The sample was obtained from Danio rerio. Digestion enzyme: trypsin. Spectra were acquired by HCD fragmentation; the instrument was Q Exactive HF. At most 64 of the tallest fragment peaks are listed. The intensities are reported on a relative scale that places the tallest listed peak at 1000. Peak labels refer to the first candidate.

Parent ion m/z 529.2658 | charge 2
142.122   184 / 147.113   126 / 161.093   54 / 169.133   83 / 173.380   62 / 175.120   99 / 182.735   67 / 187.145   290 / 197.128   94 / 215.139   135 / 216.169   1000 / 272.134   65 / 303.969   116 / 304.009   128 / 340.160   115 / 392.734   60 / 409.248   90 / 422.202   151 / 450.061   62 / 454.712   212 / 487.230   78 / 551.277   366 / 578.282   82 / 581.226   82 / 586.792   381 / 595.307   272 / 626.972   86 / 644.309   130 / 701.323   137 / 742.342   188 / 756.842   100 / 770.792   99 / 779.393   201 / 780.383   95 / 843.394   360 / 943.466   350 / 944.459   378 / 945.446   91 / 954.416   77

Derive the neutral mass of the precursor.
The neutral mass is 1056.517 Da, from (m/z − 1.00728) × 2.

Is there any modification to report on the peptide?
Yes. Mods: oxidation on M4.

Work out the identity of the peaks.
147.113 [y1 +K], 409.248 [y3 +VY], 595.307 [y5 +GE], 742.342 [y6 +M[Oxidation]], 843.394 [y7 +T], 422.202 [y7^2], 215.139 [b2 +LT], 578.282 [y5-NH3], 779.393 [y7-CH4SO], 197.128 [b2-H2O], 187.145 [a2]

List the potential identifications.
LTTM[Oxidation]GEVYK - 99%